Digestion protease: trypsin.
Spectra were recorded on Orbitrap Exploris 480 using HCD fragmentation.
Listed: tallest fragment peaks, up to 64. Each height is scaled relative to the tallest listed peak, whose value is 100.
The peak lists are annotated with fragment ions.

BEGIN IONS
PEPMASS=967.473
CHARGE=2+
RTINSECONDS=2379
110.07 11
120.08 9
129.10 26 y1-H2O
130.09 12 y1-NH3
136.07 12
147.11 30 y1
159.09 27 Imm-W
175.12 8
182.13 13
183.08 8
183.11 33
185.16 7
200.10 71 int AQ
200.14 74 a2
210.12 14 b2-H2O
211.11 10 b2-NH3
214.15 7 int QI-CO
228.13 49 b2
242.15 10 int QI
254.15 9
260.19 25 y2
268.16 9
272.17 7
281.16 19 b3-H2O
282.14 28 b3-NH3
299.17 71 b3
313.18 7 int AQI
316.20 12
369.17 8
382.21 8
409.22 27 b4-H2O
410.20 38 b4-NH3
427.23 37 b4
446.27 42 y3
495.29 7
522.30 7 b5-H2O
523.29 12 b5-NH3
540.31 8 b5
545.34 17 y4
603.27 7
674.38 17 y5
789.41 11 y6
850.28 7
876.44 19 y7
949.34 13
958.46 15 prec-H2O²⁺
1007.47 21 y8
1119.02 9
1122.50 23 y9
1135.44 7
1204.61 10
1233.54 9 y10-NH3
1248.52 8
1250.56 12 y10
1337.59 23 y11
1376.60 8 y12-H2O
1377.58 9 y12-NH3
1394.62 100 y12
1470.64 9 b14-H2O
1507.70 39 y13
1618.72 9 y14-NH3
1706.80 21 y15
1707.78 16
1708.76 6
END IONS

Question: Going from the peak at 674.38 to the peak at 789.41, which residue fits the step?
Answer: Between the peaks lies a gap of 115.03, matching aspartate (D), for which the residue mass is 115.03.

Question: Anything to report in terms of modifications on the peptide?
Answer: The answer is no.

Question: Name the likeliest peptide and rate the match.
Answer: QVAQIGSQDMSDEVWLK, very strong

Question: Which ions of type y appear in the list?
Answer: y1, y2, y3, y4, y5, y6, y7, y8, y9, y10, y11, y12, y13 and y15.